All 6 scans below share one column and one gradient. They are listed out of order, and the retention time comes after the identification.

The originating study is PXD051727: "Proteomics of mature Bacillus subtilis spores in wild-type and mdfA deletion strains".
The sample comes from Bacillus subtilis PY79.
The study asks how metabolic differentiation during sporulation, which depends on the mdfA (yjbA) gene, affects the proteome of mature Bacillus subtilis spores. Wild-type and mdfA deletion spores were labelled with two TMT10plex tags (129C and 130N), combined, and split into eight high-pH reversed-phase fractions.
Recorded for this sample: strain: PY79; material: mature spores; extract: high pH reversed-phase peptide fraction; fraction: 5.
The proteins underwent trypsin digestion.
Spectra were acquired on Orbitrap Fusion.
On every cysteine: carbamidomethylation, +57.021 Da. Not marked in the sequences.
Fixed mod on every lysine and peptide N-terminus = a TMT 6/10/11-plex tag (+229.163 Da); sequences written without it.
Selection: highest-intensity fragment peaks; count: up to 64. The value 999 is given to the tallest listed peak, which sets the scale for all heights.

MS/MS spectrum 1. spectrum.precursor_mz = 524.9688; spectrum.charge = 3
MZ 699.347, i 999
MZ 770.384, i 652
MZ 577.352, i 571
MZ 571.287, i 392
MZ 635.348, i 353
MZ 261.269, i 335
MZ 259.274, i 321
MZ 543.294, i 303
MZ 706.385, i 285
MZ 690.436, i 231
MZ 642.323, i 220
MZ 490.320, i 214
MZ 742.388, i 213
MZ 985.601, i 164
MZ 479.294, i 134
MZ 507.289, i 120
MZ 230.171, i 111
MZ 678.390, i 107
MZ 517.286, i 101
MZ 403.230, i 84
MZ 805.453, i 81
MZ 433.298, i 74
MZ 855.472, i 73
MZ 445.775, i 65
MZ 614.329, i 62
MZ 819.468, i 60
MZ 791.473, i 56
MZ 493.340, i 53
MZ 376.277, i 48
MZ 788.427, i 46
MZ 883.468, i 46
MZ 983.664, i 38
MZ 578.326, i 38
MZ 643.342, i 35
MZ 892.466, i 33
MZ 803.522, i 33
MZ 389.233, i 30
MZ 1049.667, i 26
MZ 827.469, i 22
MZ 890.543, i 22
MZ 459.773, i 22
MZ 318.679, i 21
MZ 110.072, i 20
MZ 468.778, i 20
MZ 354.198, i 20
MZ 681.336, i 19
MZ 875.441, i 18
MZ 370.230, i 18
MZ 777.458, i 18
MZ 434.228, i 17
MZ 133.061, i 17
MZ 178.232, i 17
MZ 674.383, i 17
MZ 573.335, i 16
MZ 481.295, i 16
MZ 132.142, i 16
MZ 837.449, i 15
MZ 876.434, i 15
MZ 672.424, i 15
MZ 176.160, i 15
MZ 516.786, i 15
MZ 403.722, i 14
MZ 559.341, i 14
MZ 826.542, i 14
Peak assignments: y1+ +K 376.28; y2+ +G 433.30; y3+ +G 490.32; y4+ +S 577.35; y5+ +I 690.44; y6+ +I 803.52; b2+ +M[+15.9949]G 434.23; b3+ +H 571.29; b4+ +A 642.32; b5+ +G 699.35; b6+ +A 770.38; b7+ +I 883.47; y4-H2O+ 559.34; y5-H2O+ 672.42; b2-CH4SO+ 370.23; b3-CH4SO+ 507.29; b4-CH4SO+ 578.33; b5-CH4SO+ 635.35; b5-H2O+ 681.34; b6-CH4SO+ 706.39; b7-CH4SO+ 819.47; a3+ 543.29; a4+ 614.33; a6+ 742.39; a7+ 855.47; imm H 110.07; intact tag 230.17
Candidate: M[+15.9949]GHAGAIISGGK (prob. 99%)
RT (min): 31.0

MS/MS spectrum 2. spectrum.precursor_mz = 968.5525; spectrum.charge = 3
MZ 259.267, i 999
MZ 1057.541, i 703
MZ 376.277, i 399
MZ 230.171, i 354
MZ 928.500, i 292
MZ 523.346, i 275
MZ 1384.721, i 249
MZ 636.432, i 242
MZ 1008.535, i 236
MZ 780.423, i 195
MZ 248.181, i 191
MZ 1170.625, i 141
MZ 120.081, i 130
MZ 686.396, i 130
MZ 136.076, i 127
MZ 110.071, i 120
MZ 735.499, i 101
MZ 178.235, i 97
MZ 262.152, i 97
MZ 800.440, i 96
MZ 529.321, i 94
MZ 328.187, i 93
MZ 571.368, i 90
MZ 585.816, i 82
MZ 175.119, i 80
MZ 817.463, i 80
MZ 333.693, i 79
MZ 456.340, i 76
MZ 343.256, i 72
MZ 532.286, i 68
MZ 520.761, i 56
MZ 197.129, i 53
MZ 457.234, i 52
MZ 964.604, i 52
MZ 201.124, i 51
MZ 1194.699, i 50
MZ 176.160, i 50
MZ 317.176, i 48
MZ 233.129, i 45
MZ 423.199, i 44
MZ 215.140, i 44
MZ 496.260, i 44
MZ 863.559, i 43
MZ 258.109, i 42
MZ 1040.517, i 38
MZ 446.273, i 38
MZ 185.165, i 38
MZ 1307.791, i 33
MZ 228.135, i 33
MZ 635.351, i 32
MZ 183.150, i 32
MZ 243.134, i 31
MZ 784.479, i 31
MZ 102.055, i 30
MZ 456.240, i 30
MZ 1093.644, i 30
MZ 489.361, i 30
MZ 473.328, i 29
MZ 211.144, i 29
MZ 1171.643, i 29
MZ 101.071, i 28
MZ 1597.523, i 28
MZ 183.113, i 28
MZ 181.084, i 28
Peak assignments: y1+ +K 376.28; y2+ +F 523.35; y3+ +L 636.43; y4+ +V 735.50; y5+ +Q 863.56; y6+ +T 964.60; y7+ +E 1093.64; y8+ +T 1194.70; y9+ +I 1307.79; b1+ +I 343.26; b2+ +L 456.34; b3+ +D 571.37; b4+ +D 686.40; b5+ +N 800.44; b6+ +Q 928.50; b7+ +E 1057.54; b8+ +L 1170.63; b10+ +VD 1384.72; b7-NH3+ 1040.52; IT-H2O internal 197.13; IT internal 215.14; QV internal 228.14; EL internal 243.13; QE internal 258.11; LVD internal 328.19; ELVD internal 457.23; imm Q 101.07; imm E 102.06; imm F 120.08; intact tag 230.17
Candidate: ILDDNQELVDIVITETQVLFK (prob. 99%)
RT (min): 113.9

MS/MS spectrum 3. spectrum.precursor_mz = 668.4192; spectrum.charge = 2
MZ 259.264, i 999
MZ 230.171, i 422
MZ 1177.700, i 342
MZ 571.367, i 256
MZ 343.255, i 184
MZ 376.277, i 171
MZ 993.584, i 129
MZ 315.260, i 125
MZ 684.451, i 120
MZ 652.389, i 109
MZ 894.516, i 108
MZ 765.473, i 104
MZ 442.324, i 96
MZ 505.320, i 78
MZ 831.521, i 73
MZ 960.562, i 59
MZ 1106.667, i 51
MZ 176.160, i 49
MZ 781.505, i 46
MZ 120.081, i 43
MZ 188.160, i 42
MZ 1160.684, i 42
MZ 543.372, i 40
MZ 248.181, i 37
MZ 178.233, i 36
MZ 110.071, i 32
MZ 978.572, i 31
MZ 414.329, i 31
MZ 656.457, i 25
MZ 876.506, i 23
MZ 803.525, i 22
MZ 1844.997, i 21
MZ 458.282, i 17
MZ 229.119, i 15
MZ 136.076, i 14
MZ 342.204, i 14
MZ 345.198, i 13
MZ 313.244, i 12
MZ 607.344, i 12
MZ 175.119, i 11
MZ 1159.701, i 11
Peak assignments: y1+ +K 376.28; y2+ +E 505.32; y3+ +F 652.39; y4+ +L 765.47; y5+ +E 894.52; y6+ +V 993.58; b1+ +L 343.26; b2+ +V 442.32; b3+ +E 571.37; b4+ +L 684.45; b5+ +F 831.52; b6+ +E 960.56; y5-H2O+ 876.51; a1+ 315.26; a2+ 414.33; a3+ 543.37; a4+ 656.46; a5+ 803.53; VE internal 229.12; VEL internal 342.20; imm F 120.08; intact tag 230.17
Candidate: LVELFEK (prob. 99%)
RT (min): 82.8

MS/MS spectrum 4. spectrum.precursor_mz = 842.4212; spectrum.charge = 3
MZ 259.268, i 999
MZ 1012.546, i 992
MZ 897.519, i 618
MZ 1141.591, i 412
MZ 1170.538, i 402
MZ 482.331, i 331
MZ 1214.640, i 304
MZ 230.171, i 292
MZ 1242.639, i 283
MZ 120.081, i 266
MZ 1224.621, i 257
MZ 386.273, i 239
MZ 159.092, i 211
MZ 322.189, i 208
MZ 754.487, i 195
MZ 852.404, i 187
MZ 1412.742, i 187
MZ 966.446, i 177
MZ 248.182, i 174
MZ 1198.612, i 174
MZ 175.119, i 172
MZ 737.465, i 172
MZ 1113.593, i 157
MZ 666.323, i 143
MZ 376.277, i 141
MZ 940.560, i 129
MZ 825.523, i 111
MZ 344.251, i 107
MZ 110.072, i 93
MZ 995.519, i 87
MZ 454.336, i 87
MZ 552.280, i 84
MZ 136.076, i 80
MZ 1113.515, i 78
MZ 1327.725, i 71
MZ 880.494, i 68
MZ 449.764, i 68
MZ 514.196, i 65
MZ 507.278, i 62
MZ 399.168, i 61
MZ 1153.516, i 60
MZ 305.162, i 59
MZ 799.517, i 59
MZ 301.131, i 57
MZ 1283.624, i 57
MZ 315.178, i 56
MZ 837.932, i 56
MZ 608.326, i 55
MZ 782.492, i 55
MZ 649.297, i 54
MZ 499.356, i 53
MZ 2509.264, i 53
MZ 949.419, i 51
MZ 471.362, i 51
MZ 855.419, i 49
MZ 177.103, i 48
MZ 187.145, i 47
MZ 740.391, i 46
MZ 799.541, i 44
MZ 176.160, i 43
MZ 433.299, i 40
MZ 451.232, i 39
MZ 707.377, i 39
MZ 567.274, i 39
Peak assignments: y1+ +R 175.12; y2+ +F 322.19; y3+ +E 451.23; y4+ +T 552.28; y5+ +N 666.32; y6+ +W 852.40; y7+ +N 966.45; y8+ +F 1113.52; y9+ +G 1170.54; y10+ +I 1283.62; b1+ +R 386.27; b2+ +I 499.36; b4+ +PW 782.49; b5+ +D 897.52; b6+ +D 1012.55; b7+ +E 1141.59; b8+ +T 1242.64; b10+ +IG 1412.74; y2-NH3+ 305.16; y5-NH3+ 649.30; y7-NH3+ 949.42; y9-NH3+ 1153.52; b2-NH3+ 482.33; b5-NH3+ 880.49; b6-NH3+ 995.52; b8-H2O+ 1224.62; a2+ 471.36; a7+ 1113.59; a8+ 1214.64; NW internal 301.13; PWD internal 399.17; PWDD internal 514.20; imm F 120.08; imm W 159.09; intact tag 230.17
Candidate: RIPWDDETIGFNWNTEFR (prob. 99%)
RT (min): 88.7

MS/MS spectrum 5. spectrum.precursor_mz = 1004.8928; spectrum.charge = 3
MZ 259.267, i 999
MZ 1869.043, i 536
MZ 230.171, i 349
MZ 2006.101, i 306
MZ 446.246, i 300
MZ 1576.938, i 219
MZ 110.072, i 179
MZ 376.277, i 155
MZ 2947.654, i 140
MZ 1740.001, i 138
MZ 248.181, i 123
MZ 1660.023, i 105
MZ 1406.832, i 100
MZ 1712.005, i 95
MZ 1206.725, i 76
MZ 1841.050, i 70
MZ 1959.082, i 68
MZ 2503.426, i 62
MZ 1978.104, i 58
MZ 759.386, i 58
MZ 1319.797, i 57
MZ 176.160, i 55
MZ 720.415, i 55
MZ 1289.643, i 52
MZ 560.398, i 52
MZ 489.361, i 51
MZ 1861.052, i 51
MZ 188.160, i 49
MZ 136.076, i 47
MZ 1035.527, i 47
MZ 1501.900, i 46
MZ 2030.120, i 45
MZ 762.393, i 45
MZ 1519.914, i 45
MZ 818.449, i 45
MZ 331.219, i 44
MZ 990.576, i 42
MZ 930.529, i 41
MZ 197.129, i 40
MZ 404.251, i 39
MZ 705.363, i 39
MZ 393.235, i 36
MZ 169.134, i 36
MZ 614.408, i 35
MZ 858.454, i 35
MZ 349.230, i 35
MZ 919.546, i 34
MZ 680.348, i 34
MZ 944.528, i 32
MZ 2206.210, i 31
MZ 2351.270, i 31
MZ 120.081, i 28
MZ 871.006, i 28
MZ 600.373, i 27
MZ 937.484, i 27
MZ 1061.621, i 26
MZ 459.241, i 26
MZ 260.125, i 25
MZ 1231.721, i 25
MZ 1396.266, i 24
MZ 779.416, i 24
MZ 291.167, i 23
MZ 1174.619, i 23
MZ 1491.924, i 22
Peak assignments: y1+ +K 376.28; y2+ +I 489.36; y3+ +A 560.40; b1+ +T 331.22; b2+ +D 446.25; b5+ +GTT 705.36; b6+ +I 818.45; b10+ 1174.62; b11+ +D 1289.64; b15++ 944.53; b16+ +A 1959.08; b17+ +A 2030.12; y6-CH4SO+ 919.55; y8-CH4SO+ 1061.62; y10-CH4SO+ 1231.72; y12-CH4SO+ 1660.02; y21-CH4SO+ 2503.43; imm F 120.08; intact tag 230.17
Candidate: TDGTTILGADDKAGLAAM[+15.9949]FEAIK (prob. 99%)
Likely co-fragmented peptide: EASYVTGITLFADGGM[+15.9949]TQYPSFQAGR [z=3] - b4+ 680.35; y7+ 762.39; b5+ 779.42; b7+ 937.48
RT (min): 86.8

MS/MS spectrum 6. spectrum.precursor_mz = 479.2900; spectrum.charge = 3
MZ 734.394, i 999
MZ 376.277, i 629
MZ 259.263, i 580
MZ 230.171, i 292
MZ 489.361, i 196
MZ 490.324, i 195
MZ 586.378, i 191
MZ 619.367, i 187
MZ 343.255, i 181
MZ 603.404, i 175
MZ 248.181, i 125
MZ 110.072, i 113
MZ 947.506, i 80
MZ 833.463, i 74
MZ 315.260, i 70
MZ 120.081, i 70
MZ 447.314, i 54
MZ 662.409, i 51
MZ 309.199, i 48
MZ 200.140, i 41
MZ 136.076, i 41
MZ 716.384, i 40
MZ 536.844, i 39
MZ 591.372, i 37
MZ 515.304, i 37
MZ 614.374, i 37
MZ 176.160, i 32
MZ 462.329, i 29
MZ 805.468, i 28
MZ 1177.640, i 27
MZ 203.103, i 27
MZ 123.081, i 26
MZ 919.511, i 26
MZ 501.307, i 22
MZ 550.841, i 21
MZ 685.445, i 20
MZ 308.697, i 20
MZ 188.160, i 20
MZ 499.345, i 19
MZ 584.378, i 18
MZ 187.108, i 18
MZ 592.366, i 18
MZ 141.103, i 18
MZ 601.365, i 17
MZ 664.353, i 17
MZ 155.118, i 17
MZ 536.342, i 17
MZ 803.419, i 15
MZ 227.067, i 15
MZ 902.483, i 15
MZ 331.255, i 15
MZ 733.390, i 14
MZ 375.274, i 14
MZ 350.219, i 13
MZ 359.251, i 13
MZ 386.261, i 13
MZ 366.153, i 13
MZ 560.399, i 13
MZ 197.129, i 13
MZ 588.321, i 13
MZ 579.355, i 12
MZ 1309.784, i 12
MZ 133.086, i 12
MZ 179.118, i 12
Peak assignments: y1+ +K 376.28; y2+ +I 489.36; y3+ +N 603.40; b1+ +L 343.26; b2+ +F 490.32; b3+ +E 619.37; b4+ +D 734.39; b5+ +V 833.46; b6+ +N 947.51; y1-NH3+ 359.25; y3-NH3+ 586.38; y4-NH3+ 685.45; b4-H2O+ 716.38; a1+ 315.26; a2+ 462.33; a3+ 591.37; a5+ 805.47; a6+ 919.51; imm F 120.08; intact tag 230.17
Candidate: LFEDVNIK (prob. 99%)
RT (min): 73.2